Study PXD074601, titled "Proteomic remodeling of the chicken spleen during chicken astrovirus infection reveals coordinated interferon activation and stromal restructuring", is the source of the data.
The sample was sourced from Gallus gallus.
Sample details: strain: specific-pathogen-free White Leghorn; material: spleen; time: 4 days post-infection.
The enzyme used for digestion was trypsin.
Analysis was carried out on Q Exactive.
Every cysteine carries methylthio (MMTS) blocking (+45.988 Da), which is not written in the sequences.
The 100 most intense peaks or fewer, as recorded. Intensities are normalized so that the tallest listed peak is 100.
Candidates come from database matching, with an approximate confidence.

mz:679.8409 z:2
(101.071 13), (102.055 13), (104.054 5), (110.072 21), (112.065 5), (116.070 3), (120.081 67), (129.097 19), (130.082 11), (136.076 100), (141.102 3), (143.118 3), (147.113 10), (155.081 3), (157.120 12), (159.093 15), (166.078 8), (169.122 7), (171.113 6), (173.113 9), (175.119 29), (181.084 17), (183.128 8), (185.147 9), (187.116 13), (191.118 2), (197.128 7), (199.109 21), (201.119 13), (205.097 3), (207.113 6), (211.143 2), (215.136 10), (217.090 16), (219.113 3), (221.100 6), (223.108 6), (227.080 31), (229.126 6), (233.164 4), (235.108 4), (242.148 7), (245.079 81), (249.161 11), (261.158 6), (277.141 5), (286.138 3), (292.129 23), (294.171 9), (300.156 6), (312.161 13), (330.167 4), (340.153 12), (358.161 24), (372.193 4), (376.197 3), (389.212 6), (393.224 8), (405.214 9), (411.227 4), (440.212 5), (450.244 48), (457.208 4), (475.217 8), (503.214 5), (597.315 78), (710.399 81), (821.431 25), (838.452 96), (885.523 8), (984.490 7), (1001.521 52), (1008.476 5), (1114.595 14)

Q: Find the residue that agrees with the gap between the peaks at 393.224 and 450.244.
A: gap=57.020; residue=glycine (G); residue mass=57.021

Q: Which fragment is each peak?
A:
y1: 175.119
y3: 393.224
y4: 450.244
y5: 597.315
y6: 710.399
y7: 838.452
y8: 1001.521
y9: 1114.595
b2: 245.079
b3: 358.161
y2-NH3: 229.126
y3-NH3: 376.197
y7-NH3: 821.431
y8-NH3: 984.490
b3-H2O: 340.153
b4-H2O: 503.214
a1: 102.055
a3: 330.167
int(FA-CO): 191.118
int(FG): 205.097
int(FA): 219.113
int(LF-CO): 233.164
int(QL): 242.148
int(LF): 261.158
int(YQ): 292.129
int(LYQ): 405.214
Q immonium: 101.071
F immonium: 120.081
Y immonium: 136.076

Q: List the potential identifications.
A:
  EDLYQLFGFAR (near certain)